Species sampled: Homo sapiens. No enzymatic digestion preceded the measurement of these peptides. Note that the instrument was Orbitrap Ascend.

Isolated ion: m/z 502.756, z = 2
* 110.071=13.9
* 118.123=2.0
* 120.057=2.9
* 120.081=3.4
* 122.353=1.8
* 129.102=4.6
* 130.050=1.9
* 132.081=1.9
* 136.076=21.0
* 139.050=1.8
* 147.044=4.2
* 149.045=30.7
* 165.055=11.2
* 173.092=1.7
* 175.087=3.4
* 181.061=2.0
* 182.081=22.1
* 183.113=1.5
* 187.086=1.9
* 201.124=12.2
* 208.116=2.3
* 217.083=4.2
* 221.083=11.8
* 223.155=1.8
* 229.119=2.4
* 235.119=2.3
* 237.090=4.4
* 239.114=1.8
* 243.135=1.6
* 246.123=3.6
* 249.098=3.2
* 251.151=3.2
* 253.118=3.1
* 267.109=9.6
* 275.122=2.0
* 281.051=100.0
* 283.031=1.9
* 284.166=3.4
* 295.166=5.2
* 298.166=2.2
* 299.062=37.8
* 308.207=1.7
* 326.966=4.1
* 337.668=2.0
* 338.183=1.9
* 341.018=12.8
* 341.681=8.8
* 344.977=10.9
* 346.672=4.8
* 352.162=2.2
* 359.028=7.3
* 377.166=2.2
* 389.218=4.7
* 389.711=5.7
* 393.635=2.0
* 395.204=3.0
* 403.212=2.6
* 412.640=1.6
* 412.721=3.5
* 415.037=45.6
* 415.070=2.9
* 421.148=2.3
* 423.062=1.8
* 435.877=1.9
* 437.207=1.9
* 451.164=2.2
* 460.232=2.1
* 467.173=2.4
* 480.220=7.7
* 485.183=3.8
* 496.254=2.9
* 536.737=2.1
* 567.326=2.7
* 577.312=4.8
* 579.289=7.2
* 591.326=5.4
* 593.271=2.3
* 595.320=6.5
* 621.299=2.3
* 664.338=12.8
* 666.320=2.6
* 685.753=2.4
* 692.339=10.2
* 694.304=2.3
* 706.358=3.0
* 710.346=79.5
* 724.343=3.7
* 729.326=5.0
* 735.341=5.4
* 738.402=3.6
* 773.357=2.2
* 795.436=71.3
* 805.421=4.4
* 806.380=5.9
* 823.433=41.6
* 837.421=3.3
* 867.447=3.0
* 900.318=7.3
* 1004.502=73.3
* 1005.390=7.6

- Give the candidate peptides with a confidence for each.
  HEKTVDIY
Match probability: 0.99

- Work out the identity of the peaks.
  110.071 -> imm. H, 136.076 -> imm. Y, 182.081 -> y(1), 239.114 -> a(2), 249.098 -> b(2)-H2O, 267.109 -> b(2), 295.166 -> y(2), 298.166 -> b(5)^2, 346.672 -> b(6)-H2O^2, 395.204 -> b(3), 403.212 -> b(7)-H2O^2, 496.254 -> b(4), 567.326 -> a(5), 577.312 -> b(5)-H2O, 595.320 -> b(5), 692.339 -> b(6)-H2O, 710.346 -> b(6), 738.402 -> y(6), 795.436 -> a(7), 805.421 -> b(7)-H2O, 823.433 -> b(7), 867.447 -> y(7), 1004.502 -> precursor

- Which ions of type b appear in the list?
  b2, b3, b4, b5, b6 and b7.

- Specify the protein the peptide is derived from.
  Receptor-type tyrosine-protein phosphatase delta (PTPRD, P23468), residues 1575 to 1582; it is shared, with other genes numbering 1.